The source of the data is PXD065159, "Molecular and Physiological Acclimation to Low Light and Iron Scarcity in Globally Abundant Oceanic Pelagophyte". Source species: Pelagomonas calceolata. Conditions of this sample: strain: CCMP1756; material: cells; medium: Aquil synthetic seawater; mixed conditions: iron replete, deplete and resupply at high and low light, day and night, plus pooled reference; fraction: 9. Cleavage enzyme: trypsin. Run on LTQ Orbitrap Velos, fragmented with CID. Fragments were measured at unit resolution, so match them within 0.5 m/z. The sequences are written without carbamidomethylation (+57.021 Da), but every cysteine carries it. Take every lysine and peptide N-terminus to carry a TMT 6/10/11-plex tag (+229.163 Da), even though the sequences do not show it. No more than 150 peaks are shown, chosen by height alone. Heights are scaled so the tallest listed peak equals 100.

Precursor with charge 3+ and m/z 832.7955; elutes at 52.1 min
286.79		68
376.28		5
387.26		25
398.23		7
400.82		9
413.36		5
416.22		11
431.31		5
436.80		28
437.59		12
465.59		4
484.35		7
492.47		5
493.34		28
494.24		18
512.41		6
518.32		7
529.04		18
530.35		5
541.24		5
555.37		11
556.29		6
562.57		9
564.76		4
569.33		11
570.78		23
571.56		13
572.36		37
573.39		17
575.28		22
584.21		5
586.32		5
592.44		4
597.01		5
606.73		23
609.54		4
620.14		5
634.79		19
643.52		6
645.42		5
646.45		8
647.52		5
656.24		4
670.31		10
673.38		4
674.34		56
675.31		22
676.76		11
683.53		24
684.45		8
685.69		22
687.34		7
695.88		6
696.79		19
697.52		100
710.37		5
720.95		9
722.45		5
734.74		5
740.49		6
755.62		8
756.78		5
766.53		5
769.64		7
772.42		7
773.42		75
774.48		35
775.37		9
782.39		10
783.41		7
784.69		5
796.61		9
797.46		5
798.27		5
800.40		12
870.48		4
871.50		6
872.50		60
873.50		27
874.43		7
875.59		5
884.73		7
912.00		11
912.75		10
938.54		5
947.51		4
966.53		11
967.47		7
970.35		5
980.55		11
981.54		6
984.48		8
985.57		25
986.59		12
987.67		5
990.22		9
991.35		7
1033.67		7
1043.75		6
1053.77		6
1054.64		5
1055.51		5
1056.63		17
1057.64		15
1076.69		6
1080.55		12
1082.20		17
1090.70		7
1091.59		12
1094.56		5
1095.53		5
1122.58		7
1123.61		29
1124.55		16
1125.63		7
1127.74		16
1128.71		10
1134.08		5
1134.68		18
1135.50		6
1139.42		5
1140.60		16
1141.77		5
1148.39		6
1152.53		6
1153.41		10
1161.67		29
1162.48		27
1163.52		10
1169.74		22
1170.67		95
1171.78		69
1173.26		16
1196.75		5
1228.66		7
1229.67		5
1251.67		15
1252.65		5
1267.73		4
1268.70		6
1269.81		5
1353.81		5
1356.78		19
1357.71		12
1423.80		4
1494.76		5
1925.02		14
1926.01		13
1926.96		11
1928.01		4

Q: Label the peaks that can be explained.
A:
572.36 → y5
286.79 → y5^2+
687.34 → y6
800.40 → y7
400.82 → y7^2+
1140.60 → y10
570.78 → y10^2+
1268.70 → y12
634.79 → y12^2+
685.69 → y13^2+
720.95 → y14^2+
912.00 → y18^2+
990.22 → y20^2+
1033.67 → y21^2+
1090.70 → y22^2+
431.31 → b2
518.32 → b3
575.28 → b4
674.34 → b5
773.42 → b6
872.50 → b7
985.57 → b8
493.34 → b8^2+
1056.63 → b9
1127.74 → b10
1228.66 → b11
643.52 → b12^2+
1356.78 → b13
1925.02 → b18
1161.67 → b22^2+
555.37 → y5-17
670.31 → y6-17
782.39 → y7-18
1122.58 → y10-18
1123.61 → y10-17
1251.67 → y12-17
1494.76 → y15-17
1267.73 → b12-18
573.39 → y5 isotope
675.31 → b5 isotope
774.48 → b6 isotope
873.50 → b7 isotope
986.59 → b8 isotope
1124.55 → y10-17 isotope
1128.71 → b10 isotope
1141.77 → y10 isotope
1229.67 → b11 isotope
1252.65 → y12-17 isotope
1269.81 → y12 isotope
1357.71 → b13 isotope
1926.01 → b18 isotope

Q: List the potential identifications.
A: SNSGVVVLAATGAPNELDAAVRR (prob. 99%)

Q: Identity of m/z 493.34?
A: The signal at m/z 493.34 is annotated b8^2+: the first 8 residues (SNSGVVVL), charge 2+.

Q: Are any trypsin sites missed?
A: 1: after R22.

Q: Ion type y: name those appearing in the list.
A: y5, y6, y7, y10, y12, y13, y14, y18, y20, y21 and y22.